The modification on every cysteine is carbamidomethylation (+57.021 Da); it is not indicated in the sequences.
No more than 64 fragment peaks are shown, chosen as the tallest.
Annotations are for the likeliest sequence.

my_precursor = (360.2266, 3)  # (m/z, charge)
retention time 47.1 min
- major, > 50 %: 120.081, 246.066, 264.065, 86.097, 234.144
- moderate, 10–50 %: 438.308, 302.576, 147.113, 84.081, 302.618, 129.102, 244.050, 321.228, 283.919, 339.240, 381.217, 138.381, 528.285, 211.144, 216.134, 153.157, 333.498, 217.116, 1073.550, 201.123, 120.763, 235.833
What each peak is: y1+ at 147.113, y2+ at 234.144, y3+ at 381.217, y4+ at 528.285, b3+ at 339.240, b4+ at 438.308, y1-H2O+ at 129.102, y2-H2O+ at 216.134, y2-NH3+ at 217.116, b3-H2O+ at 321.228, b4-NH3++ at 211.144, imm K-NH3 at 84.081, imm L/I at 86.097, imm F at 120.081
Proposed peptide: KPLVIFFSK
Reliability: 0.99
Modified residues: none | Molecular formula: C55H87N11O11 | Calculated monoisotopic mass: 1077.6587 Da | Matched intensity: 56% | Backbone bonds with an ion: 6 of 8 | Protein match: 2-oxoglutarate dehydrogenase, mitochondrial (ASPBRDRAFT_43970, A0A1L9UH99) | Measured neutral mass: 1077.658 Da | Residues whose order the peaks leave open: K1-L3

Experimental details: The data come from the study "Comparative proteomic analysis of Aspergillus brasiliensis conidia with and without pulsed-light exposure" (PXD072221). Source species: Aspergillus brasiliensis CBS 101740. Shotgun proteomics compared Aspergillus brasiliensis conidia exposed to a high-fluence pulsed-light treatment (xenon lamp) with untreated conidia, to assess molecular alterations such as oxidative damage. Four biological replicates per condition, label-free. Protease: trypsin. The instrument in this experiment was Q Exactive HF.